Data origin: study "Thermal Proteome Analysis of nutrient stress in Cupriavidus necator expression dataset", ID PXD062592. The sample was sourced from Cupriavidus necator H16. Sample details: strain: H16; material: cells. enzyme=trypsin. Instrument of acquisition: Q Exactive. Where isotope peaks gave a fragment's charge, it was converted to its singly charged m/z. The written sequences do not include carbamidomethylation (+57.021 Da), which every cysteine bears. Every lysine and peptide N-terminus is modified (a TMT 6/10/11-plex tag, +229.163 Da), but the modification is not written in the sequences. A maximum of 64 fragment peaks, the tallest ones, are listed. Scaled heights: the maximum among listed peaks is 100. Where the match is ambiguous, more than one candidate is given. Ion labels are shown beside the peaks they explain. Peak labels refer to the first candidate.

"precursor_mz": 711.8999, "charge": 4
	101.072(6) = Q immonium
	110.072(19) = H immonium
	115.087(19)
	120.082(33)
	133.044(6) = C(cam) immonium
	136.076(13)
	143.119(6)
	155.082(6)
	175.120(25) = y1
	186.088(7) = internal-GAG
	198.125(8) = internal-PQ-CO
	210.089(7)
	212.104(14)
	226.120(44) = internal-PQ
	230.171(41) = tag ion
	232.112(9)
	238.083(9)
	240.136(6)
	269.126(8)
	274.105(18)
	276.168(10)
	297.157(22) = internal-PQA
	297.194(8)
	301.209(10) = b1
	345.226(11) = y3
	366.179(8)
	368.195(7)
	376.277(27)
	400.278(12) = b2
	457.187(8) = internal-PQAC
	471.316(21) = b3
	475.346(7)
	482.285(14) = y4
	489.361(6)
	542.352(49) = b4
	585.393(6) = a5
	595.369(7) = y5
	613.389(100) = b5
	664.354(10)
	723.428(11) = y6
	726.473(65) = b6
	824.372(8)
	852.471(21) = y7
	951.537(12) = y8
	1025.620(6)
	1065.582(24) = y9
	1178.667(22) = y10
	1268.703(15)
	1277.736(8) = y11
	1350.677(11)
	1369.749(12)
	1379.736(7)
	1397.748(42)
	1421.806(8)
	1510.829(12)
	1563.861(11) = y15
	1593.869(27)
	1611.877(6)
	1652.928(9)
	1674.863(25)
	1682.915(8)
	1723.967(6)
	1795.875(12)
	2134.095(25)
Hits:
* AVAAALPQACVGAGTVLNVEQLHAVR | near certain, 99%
Modified residues: only the fixed ones
Formula: C121[13C]4H211N36[15N]O36S
Theoretical neutral mass: 2843.5643 Da
Error: +2.2 ppm
Intensity explained: 56%
Cleavages seen: 17 of 25
Protein: 2-dehydro-3-deoxy-phosphogluconate aldolase (eda, Q0K1X1)
Organism: Cupriavidus necator
Measured neutral mass: 2843.570 Da